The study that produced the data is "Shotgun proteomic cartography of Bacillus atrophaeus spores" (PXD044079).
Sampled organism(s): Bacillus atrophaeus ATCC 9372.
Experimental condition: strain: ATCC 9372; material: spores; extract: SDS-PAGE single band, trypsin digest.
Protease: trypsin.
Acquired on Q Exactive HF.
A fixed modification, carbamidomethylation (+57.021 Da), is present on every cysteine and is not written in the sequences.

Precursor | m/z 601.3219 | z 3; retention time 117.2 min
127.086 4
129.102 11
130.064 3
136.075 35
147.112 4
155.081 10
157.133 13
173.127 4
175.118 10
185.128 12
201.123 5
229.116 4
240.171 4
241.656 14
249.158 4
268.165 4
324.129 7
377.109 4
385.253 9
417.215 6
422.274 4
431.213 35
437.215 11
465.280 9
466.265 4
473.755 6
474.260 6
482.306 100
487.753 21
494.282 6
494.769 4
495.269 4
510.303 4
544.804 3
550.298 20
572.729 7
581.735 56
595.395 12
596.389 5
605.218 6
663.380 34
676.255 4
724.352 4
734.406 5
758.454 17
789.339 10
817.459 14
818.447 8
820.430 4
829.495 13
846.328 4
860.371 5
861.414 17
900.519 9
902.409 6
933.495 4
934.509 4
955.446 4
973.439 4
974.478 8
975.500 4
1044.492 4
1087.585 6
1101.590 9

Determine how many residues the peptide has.
Peptide length = 16 residues.

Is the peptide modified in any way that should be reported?
No, none.

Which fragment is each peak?
175.118 y1 +R, 385.253 y3 +PL, 482.306 y4 +P, 241.656 y4 2+, 595.395 y5 +I, 758.454 y6 +Y, 829.495 y7 +A, 900.519 y8 +A, 185.128 b2 +AL, 789.339 b7, 902.409 b8 +L, 1044.492 b10 +AA, 465.280 y4-NH3, 955.446 b9-H2O, 157.133 a2, 377.109 int. DTC, 136.075 imm(Y)

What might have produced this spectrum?
ALIDTCDLAAYIPPLR [very high]

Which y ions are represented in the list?
y1, y3, y4, y5, y6, y7 and y8.

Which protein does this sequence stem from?
Nitric-oxide reductase (BATR1942_08365, A0ABM5LXN6), residues 253 to 268.

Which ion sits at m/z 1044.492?
The m/z 1044.492 peak is b10, meaning the first 10 residues (ALIDTCDLAA), charge 1+.